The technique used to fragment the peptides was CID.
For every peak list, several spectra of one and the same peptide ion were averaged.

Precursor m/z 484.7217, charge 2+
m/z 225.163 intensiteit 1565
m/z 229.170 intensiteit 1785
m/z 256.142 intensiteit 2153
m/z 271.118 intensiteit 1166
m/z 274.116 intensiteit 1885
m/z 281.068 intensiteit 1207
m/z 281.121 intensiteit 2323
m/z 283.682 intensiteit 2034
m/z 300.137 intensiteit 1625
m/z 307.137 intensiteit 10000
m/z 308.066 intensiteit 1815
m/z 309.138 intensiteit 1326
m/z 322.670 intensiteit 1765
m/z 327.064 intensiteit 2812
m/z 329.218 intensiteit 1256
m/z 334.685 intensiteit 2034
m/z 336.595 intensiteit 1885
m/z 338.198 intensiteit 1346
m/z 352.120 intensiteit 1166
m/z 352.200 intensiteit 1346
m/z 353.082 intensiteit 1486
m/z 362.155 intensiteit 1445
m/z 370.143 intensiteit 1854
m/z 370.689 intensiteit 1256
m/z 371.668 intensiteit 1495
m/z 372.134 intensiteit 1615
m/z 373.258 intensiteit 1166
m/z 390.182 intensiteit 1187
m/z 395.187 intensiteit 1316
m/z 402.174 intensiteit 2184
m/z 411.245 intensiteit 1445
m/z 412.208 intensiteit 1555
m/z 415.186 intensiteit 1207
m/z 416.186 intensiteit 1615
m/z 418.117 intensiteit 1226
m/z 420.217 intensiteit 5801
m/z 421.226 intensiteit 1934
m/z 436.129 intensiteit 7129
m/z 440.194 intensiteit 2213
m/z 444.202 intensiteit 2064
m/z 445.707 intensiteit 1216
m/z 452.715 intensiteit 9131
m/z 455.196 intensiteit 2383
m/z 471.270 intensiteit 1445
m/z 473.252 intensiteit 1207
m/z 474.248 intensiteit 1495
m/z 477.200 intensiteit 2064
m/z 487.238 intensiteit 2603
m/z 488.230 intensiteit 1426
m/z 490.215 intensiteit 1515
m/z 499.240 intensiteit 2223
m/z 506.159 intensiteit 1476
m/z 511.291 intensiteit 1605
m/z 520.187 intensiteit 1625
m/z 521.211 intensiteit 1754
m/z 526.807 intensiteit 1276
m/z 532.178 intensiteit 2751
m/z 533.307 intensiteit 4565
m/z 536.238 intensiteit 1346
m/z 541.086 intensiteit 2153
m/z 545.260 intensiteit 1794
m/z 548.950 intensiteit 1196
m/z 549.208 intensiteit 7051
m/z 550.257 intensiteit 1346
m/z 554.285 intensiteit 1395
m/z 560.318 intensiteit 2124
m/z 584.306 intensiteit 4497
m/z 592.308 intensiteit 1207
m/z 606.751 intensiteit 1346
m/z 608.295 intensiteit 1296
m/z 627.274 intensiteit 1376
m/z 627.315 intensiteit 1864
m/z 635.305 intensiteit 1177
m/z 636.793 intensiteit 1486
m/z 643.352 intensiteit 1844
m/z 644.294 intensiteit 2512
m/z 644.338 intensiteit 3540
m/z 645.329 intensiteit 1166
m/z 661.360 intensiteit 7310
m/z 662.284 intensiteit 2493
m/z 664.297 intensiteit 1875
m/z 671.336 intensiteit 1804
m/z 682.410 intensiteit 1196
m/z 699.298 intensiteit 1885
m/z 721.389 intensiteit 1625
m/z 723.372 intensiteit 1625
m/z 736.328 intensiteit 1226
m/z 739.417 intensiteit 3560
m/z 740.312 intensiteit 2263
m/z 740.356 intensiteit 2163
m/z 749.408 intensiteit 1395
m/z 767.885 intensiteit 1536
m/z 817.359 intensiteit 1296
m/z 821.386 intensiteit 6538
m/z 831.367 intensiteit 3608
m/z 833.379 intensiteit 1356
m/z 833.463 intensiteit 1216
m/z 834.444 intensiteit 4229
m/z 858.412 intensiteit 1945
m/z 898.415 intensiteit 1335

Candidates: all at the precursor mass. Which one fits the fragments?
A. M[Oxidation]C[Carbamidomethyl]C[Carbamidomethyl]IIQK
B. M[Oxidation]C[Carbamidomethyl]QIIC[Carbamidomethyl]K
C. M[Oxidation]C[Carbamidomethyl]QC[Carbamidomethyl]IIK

Choice B, M[Oxidation]C[Carbamidomethyl]QIIC[Carbamidomethyl]K. In terms of matched b and y ions, the counts are 3 for A, 9 for B and 5 for C.

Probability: 99%
Annotated peaks: {"y2": 307.137, "y3": 420.217, "y4": 533.307, "y5": 661.360, "y6": 821.386, "b2": 308.066, "b3": 436.129, "b4": 549.208, "b5": 662.284, "y5-NH3": 644.338, "y5-NH3^2+": 322.670, "b3-H2O": 418.117, "b4-NH3": 532.178, "b5-H2O": 644.294, "a4": 521.211, "parent-CH4SO^2+": 452.715, "internal C[Carbamidomethyl]QI": 402.174, "y3 isotope": 421.226}